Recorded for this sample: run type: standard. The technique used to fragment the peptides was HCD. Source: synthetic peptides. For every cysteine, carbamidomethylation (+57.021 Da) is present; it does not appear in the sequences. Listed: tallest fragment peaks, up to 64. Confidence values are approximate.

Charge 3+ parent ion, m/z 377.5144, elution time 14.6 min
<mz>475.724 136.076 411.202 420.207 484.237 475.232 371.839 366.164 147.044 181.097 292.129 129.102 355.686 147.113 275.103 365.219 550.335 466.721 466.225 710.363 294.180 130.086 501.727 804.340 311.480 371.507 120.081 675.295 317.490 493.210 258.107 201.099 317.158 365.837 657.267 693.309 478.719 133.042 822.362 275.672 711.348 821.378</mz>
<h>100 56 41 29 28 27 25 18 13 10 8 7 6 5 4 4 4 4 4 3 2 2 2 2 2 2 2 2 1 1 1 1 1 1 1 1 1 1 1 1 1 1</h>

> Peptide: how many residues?
Residues: 9.

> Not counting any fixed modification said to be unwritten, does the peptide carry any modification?
No modifications to list.

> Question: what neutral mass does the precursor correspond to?
1129.521 Da, i.e. (m/z − 1.00728) × 3.

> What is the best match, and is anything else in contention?
YQECGKAFK [99%]

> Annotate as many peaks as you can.
120.081	F immonium
129.102	y1-H2O
130.086	y1-NH3
133.042	C(cam) immonium
136.076	Y immonium
147.113	y1
258.107	internal QE
275.103	b2-NH3
275.672	y5(2+)
292.129	b2
294.180	y2
355.686	y6(2+)
365.219	y3
371.507	p-H2O(3+)
371.839	p-NH3(3+)
411.202	y7-H2O(2+)
420.207	y7(2+)
475.232	y8-H2O(2+)
475.724	y8-NH3(2+)
484.237	y8(2+)
550.335	y5
710.363	y6

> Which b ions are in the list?
b2.